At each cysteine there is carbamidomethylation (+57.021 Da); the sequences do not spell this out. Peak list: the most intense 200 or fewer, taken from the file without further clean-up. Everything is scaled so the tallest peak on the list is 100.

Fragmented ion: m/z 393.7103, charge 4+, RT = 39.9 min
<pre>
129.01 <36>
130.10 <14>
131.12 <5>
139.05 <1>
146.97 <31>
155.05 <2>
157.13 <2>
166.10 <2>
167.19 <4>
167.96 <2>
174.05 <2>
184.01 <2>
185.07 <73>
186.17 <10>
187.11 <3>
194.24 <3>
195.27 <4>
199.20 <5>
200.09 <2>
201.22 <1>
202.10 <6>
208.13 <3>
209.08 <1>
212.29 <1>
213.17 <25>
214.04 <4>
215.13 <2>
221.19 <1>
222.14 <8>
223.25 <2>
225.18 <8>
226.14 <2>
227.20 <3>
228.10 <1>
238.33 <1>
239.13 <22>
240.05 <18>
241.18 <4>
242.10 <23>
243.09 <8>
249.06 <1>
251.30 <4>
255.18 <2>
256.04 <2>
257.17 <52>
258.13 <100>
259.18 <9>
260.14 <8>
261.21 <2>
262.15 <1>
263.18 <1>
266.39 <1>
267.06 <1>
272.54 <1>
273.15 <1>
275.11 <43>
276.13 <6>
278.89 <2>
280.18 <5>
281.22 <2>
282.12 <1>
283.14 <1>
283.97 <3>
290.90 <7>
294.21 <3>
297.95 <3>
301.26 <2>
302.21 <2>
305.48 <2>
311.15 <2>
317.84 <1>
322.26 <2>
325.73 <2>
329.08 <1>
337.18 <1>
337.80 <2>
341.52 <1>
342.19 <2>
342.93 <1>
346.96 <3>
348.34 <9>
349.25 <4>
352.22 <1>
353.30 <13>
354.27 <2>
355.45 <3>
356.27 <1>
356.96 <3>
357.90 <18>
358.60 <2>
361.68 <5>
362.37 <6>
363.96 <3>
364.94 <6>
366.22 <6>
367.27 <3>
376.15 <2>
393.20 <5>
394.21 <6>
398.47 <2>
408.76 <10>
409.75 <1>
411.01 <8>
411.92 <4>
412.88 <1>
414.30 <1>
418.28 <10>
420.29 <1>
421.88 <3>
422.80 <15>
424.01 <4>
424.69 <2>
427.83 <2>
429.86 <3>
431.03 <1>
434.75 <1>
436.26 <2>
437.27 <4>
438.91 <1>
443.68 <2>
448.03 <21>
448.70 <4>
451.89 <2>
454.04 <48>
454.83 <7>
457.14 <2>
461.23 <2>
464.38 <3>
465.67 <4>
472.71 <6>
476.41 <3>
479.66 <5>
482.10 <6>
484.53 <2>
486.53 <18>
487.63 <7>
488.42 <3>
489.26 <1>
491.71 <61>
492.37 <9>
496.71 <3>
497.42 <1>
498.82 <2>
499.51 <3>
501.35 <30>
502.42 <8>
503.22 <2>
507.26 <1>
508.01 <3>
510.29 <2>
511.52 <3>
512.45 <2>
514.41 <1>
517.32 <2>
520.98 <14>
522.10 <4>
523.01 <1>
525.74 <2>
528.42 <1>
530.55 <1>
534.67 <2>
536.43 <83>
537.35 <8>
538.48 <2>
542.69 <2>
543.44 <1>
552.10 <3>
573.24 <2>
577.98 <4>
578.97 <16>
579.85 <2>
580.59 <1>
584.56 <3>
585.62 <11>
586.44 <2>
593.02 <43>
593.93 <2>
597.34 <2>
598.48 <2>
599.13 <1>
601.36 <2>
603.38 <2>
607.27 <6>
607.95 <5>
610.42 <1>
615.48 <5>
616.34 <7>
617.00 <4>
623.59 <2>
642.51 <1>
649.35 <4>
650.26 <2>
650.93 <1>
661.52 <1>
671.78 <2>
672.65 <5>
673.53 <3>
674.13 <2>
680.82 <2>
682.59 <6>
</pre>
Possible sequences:
1) VIEQAQHINLLQK + a calcium ion in place of two protons (+37.947 Da) (site open) - highly likely
Observed mass: 1570.812 Da
Labelled peaks:
129.01 y1-H2O
146.97 y1
185.07 a2
213.17 b2
257.17 y2-H2O
275.11 y2
422.80 b7(2+)
454.04 y11(3+)
491.71 y12(3+)
501.35 y4
502.42 y4 13C
536.43 b9(2+)
593.02 b10(2+)

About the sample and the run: The sample under study is from Ovis aries. The study examines how chronic oral bisphenol S exposure (0 or 50 µg/kg/day) affects the granulosa cell proteome of ewes on restricted or well-fed diets, in a 2x2 design with 4 pooled biological replicates per group. Sample details: strain: Ile-de-France; material: granulosa cells from preovulatory follicles; fraction: gel band 2. Enzymatic digestion was performed using trypsin. Acquisition was done on LTQ Orbitrap Velos. The fragment scans are low resolution (about ±0.5 m/z).